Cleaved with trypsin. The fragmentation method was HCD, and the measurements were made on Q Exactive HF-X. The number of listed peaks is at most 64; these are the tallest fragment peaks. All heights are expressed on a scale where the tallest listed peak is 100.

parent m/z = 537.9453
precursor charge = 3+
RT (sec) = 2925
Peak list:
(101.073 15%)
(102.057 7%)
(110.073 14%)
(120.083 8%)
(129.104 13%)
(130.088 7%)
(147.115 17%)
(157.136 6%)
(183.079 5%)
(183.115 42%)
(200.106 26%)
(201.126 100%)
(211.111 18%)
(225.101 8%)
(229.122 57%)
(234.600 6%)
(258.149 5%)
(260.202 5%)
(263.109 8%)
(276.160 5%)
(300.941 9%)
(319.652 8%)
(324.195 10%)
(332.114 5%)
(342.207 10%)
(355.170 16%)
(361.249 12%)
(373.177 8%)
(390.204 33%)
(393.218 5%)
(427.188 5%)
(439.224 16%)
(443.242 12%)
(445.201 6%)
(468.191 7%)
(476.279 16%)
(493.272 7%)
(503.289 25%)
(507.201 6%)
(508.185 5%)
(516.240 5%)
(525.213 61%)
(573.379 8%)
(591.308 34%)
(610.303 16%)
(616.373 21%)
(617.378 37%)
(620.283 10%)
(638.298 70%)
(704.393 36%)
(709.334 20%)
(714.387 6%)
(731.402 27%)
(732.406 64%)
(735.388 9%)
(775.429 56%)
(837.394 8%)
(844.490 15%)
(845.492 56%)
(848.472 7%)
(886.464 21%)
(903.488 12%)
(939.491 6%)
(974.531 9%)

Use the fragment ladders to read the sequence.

Precursor record: m/z 537.9453 | charge 3+ | neutral mass 1610.814 Da.

y ladder, starting at 19.018 for water plus a proton, read from the C-terminus:
y1 147.115: +128.097 = K
y2 260.202: +113.087 = L/I
y3 361.249: +101.047 = T
y4 476.279: +115.030 = D
y5 591.308: +115.029 = D
y6 704.393: +113.085 = L/I
y7 775.429: +71.036 = A
y8 903.488: +128.059 = Q
y9 974.531: +71.043 = A
Gap from the last y ion to MH+: 637.29 = residues not identified by this step

b-ion ladder, read starting at the N-terminus, from a single proton (1.007):
b2 225.101: +224.094 = possibly H + S (order not shown)
b4 468.191: +243.090 = possibly D + Q, or E + N, or G + W (order not shown)
b5 525.213: +57.022 = G
b6 638.298: +113.085 = L/I
b7 709.334: +71.036 = A
b8 837.394: +128.060 = Q

Together the steps give [gap 224.094][gap 243.090]GLAQALDDTLK, with each open stretch written as its mass. Leu and Ile weigh the same, so both are written L.

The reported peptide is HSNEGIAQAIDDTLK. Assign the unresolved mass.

224.094: HS, 224.091 by calculation
243.090: NE, 243.086 by calculation
Calculated mass 1610.790 Da; observed 1610.814 Da.

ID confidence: 99%
Assigned peaks:
imm. Q: 101.073
imm. E: 102.057
imm. H: 110.073
y1-H2O: 129.104
y1-NH3: 130.088
y1: 147.115
internal AQ: 200.106
b2: 225.101
b4^2: 234.600
y2: 260.202
b5^2: 263.109
b6^2: 319.652
internal DDT: 332.114
b7^2: 355.170
y3: 361.249
y8-H2O^2: 443.242
internal IDDT: 445.201
b4: 468.191
y4: 476.279
b5-H2O: 507.201
b5-NH3: 508.185
b5: 525.213
y5: 591.308
a6: 610.303
b6-H2O: 620.283
b6: 638.298
y6: 704.393
b7: 709.334
y7: 775.429
b8: 837.394
y8-NH3: 886.464
y8: 903.488
y9: 974.531
Likely co-fragmented peptide: EVLDLINEK (2+), giving b2 229.122, y2 276.160, b3 342.207, y3 390.204, y4 503.289, y5 616.373, y6 731.402, y7 844.490